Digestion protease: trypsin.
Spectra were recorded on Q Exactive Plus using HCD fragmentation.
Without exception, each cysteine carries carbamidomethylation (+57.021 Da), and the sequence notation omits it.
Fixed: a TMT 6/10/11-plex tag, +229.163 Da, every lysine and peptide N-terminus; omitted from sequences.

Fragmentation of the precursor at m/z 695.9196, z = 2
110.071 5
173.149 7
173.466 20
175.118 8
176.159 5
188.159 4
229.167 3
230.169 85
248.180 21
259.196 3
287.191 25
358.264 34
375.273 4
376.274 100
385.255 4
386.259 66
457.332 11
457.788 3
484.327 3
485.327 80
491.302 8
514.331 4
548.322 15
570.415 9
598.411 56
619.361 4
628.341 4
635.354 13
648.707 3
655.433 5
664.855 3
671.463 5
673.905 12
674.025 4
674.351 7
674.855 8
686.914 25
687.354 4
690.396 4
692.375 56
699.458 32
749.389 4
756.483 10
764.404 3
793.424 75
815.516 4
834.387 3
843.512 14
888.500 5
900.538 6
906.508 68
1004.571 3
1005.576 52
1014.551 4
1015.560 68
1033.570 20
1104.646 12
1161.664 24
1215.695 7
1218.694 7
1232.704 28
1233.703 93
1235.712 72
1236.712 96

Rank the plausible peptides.
GVVLTGSGDK
Chance of being right: 99%

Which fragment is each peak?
{"230.169": "tag ion", "259.196": "a1", "287.191": "b1", "358.264": "a2", "376.274": "y1", "386.259": "b2", "457.332": "a3", "485.327": "b3", "491.302": "y2", "548.322": "y3", "570.415": "a4", "598.411": "b4", "635.354": "y4", "671.463": "a5", "686.914": "prec-H2O++", "692.375": "y5", "699.458": "b5", "756.483": "b6", "793.424": "y6", "815.516": "a7", "843.512": "b7", "888.500": "y7-H2O", "900.538": "b8", "906.508": "y7", "1005.576": "y8", "1015.560": "b9", "1104.646": "y9"}